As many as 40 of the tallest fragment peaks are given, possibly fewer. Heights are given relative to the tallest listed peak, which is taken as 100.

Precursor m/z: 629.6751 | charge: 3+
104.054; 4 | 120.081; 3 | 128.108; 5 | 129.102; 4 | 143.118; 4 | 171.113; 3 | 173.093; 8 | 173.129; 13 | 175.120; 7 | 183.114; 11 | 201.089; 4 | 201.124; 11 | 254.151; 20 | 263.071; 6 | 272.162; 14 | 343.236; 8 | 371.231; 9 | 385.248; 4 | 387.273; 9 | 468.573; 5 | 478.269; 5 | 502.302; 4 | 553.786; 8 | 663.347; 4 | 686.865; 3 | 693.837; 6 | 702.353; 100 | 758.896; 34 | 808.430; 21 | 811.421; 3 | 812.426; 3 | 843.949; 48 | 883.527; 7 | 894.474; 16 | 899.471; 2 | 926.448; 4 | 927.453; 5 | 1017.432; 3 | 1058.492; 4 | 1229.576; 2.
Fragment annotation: 175.120 [y1] | 387.273 [y3] | 502.302 [y4] | 553.786 [y9(2+)] | 702.353 [y12(2+)] | 758.896 [y13(2+)] | 808.430 [y14(2+)] | 843.949 [y15(2+)] | 894.474 [y16(2+)] | 201.124 [b2] | 272.162 [b3] | 371.231 [b4] | 693.837 [y12-NH3(2+)] | 183.114 [b2-H2O] | 254.151 [b3-H2O] | 173.129 [a2] | 343.236 [a4] | 143.118 [AV-CO internal] | 171.113 [AV internal] | 173.093 [TA internal] | 201.089 [AE internal] | 385.248 [TAVI internal] | 120.081 [F immonium]
Proposed peptide: VTAVIPAEGFERDDVLR - 99%
Modifications: none
Calculated mass: 1885.9898 Da
Error: +7.2 ppm
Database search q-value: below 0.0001
From protein: P-type Zn(2+) transporter (DVU_3332, Q725U3)
Residues: 303-319
Species: Nitratidesulfovibrio vulgaris
Precursor neutral mass: 1886.003 Da
Residues whose order the peaks leave open: P6-E8, G9-D13, V15-L16

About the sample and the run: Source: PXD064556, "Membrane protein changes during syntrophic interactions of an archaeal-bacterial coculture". Organisms in this study: Nitratidesulfovibrio vulgaris str. Hildenborough and Methanococcus maripaludis S2. Conditions of this sample: material: whole cells; medium: CCMA medium, anaerobic, 37 °C; time: stationary phase. The proteins underwent trypsin digestion. MS instrument: Orbitrap Exploris 480 | fragmentation: HCD.